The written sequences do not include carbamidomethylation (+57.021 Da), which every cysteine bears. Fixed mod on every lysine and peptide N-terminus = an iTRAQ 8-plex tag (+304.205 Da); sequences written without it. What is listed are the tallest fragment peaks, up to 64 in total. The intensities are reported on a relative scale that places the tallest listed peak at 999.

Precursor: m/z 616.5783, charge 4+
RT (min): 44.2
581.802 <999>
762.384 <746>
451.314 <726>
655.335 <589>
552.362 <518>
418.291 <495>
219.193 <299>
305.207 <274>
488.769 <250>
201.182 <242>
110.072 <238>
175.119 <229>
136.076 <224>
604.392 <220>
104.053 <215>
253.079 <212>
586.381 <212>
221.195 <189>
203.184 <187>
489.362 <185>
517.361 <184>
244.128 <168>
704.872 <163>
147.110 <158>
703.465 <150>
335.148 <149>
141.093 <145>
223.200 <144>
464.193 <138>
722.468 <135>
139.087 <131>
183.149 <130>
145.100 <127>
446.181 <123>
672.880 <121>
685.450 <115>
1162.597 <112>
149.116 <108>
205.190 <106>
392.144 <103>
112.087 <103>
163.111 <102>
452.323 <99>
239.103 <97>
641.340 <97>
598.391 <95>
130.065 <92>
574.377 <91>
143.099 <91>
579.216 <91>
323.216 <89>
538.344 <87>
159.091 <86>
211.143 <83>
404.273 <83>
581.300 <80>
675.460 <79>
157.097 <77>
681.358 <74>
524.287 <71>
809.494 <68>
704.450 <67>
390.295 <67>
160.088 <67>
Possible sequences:
  RTELGDADFVDMSGLTK (confidence 0.99)
Formula: C92[13C]14H175N27[15N]2O35S | Calculated mass: 2462.2936 Da | Mass error: -3.9 ppm | Intensity explained: 40% | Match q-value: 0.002 | Stretches of unproven order: R1-D6, G14-L15
Assigned peaks: 104.053 = M immonium, 112.087 = R-NH3 immonium, 451.314 = y1, 488.769 = b6^2, 524.287 = b7^2, 552.362 = y2, 581.802 = b8^2, 655.335 = b9^2, 704.450 = y4-H2O, 704.872 = b10^2, 722.468 = y4, 762.384 = b11^2, 809.494 = y5, 1162.597 = b8

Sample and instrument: Sampled organism(s): Penaeus vannamei. Conditions of this sample: material: hepatopancreas; treatment: white spot syndrome virus infection; time: 12 h post infection. Digestion enzyme: trypsin. Mass spectrometer used: Q Exactive HF.